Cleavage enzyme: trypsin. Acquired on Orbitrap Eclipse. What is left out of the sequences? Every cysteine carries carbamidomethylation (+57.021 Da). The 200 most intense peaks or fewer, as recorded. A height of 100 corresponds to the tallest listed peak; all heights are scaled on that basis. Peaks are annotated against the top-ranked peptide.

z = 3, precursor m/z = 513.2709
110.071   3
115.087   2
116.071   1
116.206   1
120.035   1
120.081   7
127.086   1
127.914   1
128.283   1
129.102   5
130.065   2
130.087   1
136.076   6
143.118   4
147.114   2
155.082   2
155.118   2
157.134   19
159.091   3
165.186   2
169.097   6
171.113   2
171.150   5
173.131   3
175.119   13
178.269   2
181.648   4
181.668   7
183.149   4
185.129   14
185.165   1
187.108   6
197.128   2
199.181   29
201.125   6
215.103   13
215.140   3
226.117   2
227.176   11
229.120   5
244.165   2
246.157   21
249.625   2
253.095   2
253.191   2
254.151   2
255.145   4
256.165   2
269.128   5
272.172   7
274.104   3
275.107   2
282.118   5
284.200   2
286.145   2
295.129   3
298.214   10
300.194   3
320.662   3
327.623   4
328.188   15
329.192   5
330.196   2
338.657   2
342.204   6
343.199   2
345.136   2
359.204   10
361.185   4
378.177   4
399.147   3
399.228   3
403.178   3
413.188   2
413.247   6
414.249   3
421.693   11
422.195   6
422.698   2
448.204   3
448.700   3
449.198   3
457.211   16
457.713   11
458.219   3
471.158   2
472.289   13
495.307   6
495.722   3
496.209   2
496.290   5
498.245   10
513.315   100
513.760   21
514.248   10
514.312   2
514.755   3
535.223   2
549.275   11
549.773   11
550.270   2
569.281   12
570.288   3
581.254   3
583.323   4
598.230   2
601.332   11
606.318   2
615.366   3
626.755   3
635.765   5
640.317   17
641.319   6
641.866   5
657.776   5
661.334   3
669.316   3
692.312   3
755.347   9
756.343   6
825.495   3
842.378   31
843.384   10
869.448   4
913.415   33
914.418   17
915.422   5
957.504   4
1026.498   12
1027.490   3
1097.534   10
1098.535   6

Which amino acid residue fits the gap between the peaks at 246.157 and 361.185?
A residue mass of 115.027, that of aspartate (D), matches the observed gap of 115.028.

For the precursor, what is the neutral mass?
Result 1536.791 Da; calc: (m/z − 1.00728) × 3.

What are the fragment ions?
{"175.119": "y1", "246.157": "y2", "361.185": "y3", "498.245": "y4", "249.625": "y4++", "569.281": "y5", "640.317": "y6", "320.662": "y6++", "755.347": "y7", "378.177": "y7++", "842.378": "y8", "421.693": "y8++", "913.415": "y9", "457.211": "y9++", "1026.498": "y10", "1097.534": "y11", "549.275": "y11++", "215.103": "b2", "328.188": "b3", "448.204": "y9-H2O++", "448.700": "y9-NH3++", "187.108": "a2", "300.194": "a3", "157.134": "internal-LA-CO", "185.129": "internal-LA", "199.181": "internal-LL-CO", "201.125": "internal-DL-CO", "227.176": "internal-LL", "229.120": "internal-DL", "253.095": "internal-HD", "256.165": "internal-ALA", "274.104": "internal-ASD", "298.214": "internal-LLA", "342.204": "internal-DLL", "343.199": "internal-ALAS", "110.071": "H immonium", "329.192": "b3 isotope", "330.196": "b3 2nd isotope", "422.195": "y8++ isotope", "422.698": "y8++ 2nd isotope", "449.198": "y9-NH3++ isotope", "457.713": "y9++ isotope", "549.773": "y11++ isotope", "550.270": "y11++ 2nd isotope", "570.288": "y5 isotope", "641.319": "y6 isotope", "756.343": "y7 isotope", "843.384": "y8 isotope", "914.418": "y9 isotope", "915.422": "y9 2nd isotope", "1098.535": "y11 isotope"}

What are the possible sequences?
{"VDLLALASDAAHDAR": "confident, 99%"}

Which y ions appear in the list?
y1, y2, y3, y4, y5, y6, y7, y8, y9, y10 and y11.

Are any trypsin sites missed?
Zero.

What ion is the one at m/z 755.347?
m/z 755.347 is y7: the last 7 residues (DAAHDAR), charge 1+.

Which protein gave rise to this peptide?
histidine kinase (phoR, P71815), residues 321 to 335.